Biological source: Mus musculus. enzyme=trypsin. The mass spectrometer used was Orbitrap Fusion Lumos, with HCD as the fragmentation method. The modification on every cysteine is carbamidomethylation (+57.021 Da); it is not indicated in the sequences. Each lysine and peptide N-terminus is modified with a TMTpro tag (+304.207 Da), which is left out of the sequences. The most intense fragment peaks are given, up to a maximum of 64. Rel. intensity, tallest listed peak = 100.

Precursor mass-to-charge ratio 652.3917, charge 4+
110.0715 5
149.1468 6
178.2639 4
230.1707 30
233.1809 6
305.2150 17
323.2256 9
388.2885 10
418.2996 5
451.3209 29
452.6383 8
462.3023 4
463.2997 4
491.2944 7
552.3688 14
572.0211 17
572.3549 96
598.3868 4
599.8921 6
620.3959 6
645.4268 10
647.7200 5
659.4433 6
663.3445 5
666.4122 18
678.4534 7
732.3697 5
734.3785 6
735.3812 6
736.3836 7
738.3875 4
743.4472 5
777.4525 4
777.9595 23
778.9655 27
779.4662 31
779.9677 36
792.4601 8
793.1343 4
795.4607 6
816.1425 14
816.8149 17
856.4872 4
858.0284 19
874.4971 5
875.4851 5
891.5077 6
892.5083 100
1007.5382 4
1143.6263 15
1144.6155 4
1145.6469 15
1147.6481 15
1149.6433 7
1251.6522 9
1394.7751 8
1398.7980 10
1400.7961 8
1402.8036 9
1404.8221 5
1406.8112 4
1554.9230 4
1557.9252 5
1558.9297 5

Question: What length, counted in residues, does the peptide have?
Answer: 11 residues in total.

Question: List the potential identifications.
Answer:
1) WKKPFDPENTK (99%)

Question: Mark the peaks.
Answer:
  305.22 intact tag
  451.32 y1
  452.64 b3^3
  462.30 b2^2
  463.30 a1
  491.29 b1
  552.37 y2
  572.35 b6^3
  647.72 b8^3
  666.41 y3
  678.45 b3^2
  792.46 internal-KPFD
  795.46 y4
  858.03 b6^2
  874.50 y5-H2O
  875.49 y5-NH3
  892.51 y5
  1007.54 y6
  1251.65 y8

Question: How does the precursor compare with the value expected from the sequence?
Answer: The calculated value is m/z 652.3916, and the resulting error is +0.1 ppm.